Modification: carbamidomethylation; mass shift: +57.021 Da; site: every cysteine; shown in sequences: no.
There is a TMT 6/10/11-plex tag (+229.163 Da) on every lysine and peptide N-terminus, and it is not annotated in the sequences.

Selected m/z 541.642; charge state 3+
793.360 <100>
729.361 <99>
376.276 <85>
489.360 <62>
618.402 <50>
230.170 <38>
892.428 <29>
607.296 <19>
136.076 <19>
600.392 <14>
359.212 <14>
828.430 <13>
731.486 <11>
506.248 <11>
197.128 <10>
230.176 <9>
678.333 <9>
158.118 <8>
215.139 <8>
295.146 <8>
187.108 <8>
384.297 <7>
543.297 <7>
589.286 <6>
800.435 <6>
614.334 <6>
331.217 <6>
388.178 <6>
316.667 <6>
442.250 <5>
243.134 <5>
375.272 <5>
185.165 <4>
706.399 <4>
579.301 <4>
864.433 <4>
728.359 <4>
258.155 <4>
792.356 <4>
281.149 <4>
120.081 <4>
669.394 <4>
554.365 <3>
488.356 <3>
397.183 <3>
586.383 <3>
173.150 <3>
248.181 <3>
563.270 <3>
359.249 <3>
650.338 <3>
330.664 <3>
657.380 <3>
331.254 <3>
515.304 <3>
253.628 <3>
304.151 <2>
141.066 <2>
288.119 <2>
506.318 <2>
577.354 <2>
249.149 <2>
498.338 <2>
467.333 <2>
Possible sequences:
1) EM(ox)TADVIELK (0.99)
Formula: C65[13C]8H125N13[15N]2O23S
Cleavages seen: 9 of 9
Protein: Isoleucine--tRNA ligase, mitochondrial (IARS2, Q9NSE4)
Location: 948-957
Species: Homo sapiens
Residues whose order the peaks leave open: none
Assignments:
215.139 internal IE-CO
230.170 cleaved tag
243.134 internal IE
288.119 internal TAD
331.217 a1+
359.212 b1+
359.249 y1-NH3+
376.276 y1+
442.250 b2-CH4SO+
489.360 y2+
506.248 b2+
543.297 b3-CH4SO+
579.301 a3+
589.286 b3-H2O+
600.392 y3-H2O+
607.296 b3+
614.334 b4-CH4SO+
618.402 y3+
650.338 a4+
678.333 b4+
729.361 b5-CH4SO+
731.486 y4+
793.360 b5+
828.430 b6-CH4SO+
864.433 a6+
892.428 b6+

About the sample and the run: The analysed material came from Homo sapiens. Conditions of this sample: run type: fraction series; material: cells; fraction: 3. Digestion of the proteins employed trypsin. Instrument and fragmentation method: Q Exactive HF, HCD.